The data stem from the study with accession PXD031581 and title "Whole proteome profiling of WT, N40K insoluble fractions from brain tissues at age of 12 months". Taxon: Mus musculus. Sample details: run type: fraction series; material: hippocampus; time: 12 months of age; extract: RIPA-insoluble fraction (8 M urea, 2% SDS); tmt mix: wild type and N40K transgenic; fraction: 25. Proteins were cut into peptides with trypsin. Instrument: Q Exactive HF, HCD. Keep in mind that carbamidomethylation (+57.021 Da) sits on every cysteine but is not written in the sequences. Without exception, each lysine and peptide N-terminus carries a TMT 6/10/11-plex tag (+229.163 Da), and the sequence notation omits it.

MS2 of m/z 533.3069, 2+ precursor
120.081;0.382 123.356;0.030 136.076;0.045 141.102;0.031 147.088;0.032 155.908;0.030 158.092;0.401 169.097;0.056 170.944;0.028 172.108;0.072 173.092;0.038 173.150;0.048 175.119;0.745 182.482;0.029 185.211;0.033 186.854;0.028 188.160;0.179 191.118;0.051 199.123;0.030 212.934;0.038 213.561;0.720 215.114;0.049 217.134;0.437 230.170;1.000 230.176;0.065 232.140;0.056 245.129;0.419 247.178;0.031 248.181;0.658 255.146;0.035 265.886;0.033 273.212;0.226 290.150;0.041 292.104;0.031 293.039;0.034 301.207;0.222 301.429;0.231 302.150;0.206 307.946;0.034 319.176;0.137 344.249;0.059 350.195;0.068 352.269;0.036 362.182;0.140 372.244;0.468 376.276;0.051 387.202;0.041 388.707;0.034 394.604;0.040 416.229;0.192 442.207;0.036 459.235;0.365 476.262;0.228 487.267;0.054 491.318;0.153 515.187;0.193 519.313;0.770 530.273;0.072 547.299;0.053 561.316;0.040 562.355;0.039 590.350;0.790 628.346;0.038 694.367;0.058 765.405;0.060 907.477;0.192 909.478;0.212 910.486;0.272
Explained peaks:
m/z 175.119: y1
m/z 232.140: y2
m/z 476.262: y4
m/z 547.299: y5
m/z 694.367: y6
m/z 765.405: y7
m/z 301.207: b1
m/z 372.244: b2
m/z 519.313: b3
m/z 590.350: b4
m/z 158.092: y1-NH3
m/z 215.114: y2-NH3
m/z 362.182: y3-NH3
m/z 459.235: y4-NH3
m/z 530.273: y5-NH3
m/z 273.212: a1
m/z 344.249: a2
m/z 491.318: a3
m/z 562.355: a4
m/z 141.102: int. AP-CO
m/z 169.097: int. AP
m/z 217.134: int. PF-CO
m/z 245.129: int. PF
m/z 290.150: int. AFA
m/z 302.150: int. PFG
m/z 387.202: int. AFAP
m/z 120.081: imm F
m/z 230.170: intact tag
Potential peptides:
#1 AAFAPFGR | 0.99
Modifications: only the fixed ones
Chemical formula: C48[13C]4H77N12[15N]O11
Calculated monoisotopic mass: 1064.5970 Da
Cleavages seen: 6 of 7
Protein match: Cytotoxic granule associated RNA binding protein TIA1 (Tia1, P52912)
Taxon: Mus musculus